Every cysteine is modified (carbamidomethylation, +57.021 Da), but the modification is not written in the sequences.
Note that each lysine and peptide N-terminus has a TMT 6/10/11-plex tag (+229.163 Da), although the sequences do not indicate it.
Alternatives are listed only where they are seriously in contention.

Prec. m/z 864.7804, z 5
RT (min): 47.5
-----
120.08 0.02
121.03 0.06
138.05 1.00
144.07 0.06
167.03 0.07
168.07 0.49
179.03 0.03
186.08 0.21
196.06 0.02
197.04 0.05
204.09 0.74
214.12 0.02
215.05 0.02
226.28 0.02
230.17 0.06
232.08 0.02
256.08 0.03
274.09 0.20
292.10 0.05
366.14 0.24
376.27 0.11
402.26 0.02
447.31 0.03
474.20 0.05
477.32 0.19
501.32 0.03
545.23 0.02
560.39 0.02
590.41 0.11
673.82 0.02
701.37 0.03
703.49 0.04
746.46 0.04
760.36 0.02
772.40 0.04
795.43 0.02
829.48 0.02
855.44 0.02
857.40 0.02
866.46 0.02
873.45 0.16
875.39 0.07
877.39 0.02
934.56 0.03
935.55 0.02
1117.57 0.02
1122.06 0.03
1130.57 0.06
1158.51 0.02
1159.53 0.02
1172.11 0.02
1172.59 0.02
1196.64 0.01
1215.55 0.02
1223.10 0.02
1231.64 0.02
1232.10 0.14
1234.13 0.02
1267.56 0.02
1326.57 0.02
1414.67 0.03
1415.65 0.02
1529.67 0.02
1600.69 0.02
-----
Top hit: TAVNCSSDFDACLITK carrying about 2060 Da of N-glycan of unsettled composition
Reliability: probable, 90%
Matched peaks: 120.08 [imm F], 138.05 [oxonium HexNAc fragment], 144.07 [oxonium HexNAc fragment], 168.07 [oxonium HexNAc-2H2O], 186.08 [oxonium HexNAc-H2O], 204.09 [oxonium HexNAc], 214.12 [internal VN], 230.17 [intact tag], 274.09 [oxonium NeuAc-H2O], 292.10 [oxonium NeuAc], 366.14 [oxonium HexHexNAc], 376.27 [y1], 402.26 [b2], 477.32 [y2], 501.32 [b3], 590.41 [y3], 703.49 [y4], 934.56 [y6], 1130.57 [Y0^2], 1196.64 [y8], 1232.10 [Y1^2], 1326.57 [b10], 1414.67 [Y3^2]

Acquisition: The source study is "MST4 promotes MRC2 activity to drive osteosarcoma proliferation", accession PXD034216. The sample material stems from Homo sapiens. Protease: trypsin. Tandem mass spectra were obtained on Orbitrap Fusion by means of HCD fragmentation.